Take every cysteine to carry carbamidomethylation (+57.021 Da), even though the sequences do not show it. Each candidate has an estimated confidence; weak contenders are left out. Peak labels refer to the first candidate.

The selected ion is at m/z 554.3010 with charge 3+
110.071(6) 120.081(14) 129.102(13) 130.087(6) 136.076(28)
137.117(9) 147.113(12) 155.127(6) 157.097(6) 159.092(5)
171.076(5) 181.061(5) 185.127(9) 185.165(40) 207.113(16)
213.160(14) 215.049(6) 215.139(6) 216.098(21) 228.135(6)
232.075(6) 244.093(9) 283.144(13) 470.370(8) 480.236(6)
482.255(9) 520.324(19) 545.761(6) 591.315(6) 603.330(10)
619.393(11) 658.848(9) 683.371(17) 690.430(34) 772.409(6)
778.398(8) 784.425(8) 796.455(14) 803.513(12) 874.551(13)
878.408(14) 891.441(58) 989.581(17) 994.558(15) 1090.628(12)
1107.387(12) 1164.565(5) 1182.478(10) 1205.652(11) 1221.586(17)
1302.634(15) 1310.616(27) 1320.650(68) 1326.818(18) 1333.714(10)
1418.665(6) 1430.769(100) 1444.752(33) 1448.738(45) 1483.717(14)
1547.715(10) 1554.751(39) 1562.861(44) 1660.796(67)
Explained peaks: 185.127 (y1 +R[Label:13C(6)15N(4)]); 520.324 (y4 +HVV); 619.393 (y5 +V); 690.430 (y6 +A); 803.513 (y7 +I); 874.551 (y8 +A); 989.581 (y9 +D); 1090.628 (y10 +T); 1205.652 (y11 +D); 603.330 (y11^2+); 1333.714 (y12 +Q); 1448.738 (y13 +D); 213.160 (b2 +VL); 658.848 (y12-NH3^2+); 772.409 (y14-H2O^2+); 185.165 (a2); 110.071 (H immonium)
Likeliest peptide: VLDQDTDAIAVHVVR[Label:13C(6)15N(4)] (0.99)
Mods: a heavy SILAC label on R15
Explained intensity: 25%
Backbone bonds with an ion: 11 of 14
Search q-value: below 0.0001
Protein's organism: Homo sapiens

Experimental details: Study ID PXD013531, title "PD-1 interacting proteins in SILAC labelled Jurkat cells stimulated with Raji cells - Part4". Sample origin: Homo sapiens. Protease for the digest: trypsin. Acquisition instrument: Orbitrap Fusion Lumos. Fragment peaks have been charge-reduced to 1+ wherever their charge could be determined.